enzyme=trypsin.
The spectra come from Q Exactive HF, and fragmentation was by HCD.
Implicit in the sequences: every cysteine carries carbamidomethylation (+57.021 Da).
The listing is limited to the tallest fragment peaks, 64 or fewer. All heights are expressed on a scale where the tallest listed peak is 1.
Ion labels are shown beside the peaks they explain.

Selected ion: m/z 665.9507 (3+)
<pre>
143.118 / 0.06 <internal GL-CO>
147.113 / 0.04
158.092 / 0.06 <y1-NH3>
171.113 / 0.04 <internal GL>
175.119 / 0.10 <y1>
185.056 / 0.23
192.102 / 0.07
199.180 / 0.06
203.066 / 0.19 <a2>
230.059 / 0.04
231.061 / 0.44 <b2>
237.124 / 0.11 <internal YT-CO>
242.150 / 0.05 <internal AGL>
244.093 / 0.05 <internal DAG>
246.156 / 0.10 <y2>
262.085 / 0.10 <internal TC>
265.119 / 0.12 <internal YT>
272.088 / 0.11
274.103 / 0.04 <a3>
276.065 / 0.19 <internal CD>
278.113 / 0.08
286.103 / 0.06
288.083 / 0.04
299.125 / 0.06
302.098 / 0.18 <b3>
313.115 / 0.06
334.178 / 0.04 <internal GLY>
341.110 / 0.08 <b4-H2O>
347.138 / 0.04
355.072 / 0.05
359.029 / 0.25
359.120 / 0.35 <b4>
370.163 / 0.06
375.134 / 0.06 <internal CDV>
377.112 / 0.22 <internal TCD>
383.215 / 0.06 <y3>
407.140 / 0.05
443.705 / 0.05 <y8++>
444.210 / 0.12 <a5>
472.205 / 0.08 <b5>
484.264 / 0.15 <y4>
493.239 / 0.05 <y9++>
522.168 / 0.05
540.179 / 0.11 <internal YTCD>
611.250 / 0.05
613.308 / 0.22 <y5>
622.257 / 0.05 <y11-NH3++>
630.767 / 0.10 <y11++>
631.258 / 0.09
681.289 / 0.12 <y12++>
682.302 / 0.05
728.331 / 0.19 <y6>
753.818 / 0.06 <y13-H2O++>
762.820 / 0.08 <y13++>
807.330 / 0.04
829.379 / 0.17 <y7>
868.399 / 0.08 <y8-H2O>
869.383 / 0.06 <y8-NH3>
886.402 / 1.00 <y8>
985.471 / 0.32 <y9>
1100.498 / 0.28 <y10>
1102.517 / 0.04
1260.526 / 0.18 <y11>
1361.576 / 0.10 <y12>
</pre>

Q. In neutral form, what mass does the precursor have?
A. Multiplying (m/z − 1.00728) by 3 gives a neutral mass of 1994.830 Da.

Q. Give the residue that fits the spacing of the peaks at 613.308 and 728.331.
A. Subtraction gives 115.023, which matches the residue mass of aspartate (D) (115.027).

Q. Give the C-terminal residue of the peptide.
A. Arginine, symbol R.

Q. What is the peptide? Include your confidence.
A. DDAGLYTCDVGTDETHAR
Confidence in the match: confident

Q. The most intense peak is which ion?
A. The peak at m/z 886.402 is y8: the last 8 residues (GTDETHAR), charge 1+.

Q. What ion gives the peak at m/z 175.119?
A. Peak m/z 175.119 -> y1: the last residue (R), charge 1+.